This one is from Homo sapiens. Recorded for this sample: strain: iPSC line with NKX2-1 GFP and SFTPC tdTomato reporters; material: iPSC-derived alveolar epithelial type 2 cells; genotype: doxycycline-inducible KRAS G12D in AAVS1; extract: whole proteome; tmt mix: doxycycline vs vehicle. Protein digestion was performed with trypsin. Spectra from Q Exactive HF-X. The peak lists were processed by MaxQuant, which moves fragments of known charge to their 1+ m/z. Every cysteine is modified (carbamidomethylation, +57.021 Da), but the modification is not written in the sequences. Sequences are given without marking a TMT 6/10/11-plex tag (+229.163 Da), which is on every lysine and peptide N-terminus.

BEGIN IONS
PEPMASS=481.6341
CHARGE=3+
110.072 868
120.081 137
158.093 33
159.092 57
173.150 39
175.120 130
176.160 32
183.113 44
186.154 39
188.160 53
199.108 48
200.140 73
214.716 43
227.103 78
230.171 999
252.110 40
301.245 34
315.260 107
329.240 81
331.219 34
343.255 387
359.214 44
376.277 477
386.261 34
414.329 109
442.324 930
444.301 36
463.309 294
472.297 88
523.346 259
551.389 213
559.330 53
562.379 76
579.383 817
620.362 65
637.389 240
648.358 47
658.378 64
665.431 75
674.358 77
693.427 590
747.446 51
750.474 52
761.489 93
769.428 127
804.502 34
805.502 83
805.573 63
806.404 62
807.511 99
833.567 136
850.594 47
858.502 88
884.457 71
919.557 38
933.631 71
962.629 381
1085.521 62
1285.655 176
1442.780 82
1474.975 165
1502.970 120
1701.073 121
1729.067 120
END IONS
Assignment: LVHNLNFK
Conf.: 99%
Modified residues: only the fixed ones; Calculated monoisotopic mass: 1441.8811 Da; Precursor error: -0.4 ppm; Bond coverage: 7 of 7; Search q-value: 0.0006; Organism: Homo sapiens; Stretches of unproven order: none
Peak labels: intact tag (230.171), b2 (442.324), immonium H (110.072), b3 (579.383), b4 (693.427), y1 (376.277), b1 (343.255), y2 (523.346), y3 (637.389), a3 (551.389), immonium F (120.081), a2 (414.329), a1 (315.260), a4 (665.431), y3-NH3 (620.362), y4 (750.474), int. HN (252.110)